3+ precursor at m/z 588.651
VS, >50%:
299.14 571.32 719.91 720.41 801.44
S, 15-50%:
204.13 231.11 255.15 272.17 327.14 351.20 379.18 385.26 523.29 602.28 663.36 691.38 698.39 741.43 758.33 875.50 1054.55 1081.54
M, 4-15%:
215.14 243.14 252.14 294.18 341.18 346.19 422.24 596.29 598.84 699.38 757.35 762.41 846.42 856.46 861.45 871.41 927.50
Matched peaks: 691.38 [y_7] | 351.20 [y_3] | 875.50 [y_9] | 379.18 [b_6-18^2+] | 204.13 [y_2] | 523.29 [y_5] | 758.33 [b_6-17] | 1054.55 [b_9-18] | 871.41 [b_7-17] | 762.41 [y_8] | 757.35 [b_6-18] | 341.18 [internal-APAT] | 422.24 [y_4] | 346.19 [y_7^2+]
Likeliest peptide: QFNFTHILAPATAFGK with an M+1 precursor (0.90)
Modified residues: none | Calculated mass: 1761.9202 Da

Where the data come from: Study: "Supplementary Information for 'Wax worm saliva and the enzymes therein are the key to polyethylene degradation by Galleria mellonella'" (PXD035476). Species sampled: Galleria mellonella. Enzymatic digestion was performed using trypsin. For these measurements the instrument was Q Exactive HF.